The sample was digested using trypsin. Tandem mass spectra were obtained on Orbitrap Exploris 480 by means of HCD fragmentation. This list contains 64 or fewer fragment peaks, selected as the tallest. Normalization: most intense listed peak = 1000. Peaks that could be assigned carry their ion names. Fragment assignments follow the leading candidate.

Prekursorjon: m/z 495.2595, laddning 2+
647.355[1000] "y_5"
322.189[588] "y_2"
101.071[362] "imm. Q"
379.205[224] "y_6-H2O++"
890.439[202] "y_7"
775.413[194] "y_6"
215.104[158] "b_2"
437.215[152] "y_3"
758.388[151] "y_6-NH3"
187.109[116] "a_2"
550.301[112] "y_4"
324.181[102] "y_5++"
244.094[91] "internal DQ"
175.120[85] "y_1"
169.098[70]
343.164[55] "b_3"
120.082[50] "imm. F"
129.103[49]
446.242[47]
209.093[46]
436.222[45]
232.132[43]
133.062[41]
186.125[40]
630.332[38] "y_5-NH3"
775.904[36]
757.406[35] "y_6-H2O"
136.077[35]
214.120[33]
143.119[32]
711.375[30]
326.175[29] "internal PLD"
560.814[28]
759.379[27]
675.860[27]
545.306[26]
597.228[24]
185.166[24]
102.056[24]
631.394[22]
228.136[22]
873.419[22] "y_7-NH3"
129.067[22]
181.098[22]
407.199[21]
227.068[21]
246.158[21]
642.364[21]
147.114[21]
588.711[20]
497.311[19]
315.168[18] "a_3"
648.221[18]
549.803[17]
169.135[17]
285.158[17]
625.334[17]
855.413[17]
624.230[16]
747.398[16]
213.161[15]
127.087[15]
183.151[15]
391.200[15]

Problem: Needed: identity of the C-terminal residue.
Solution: R (arginine).

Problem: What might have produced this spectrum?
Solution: VDQPLDFR
Match confidence: 99%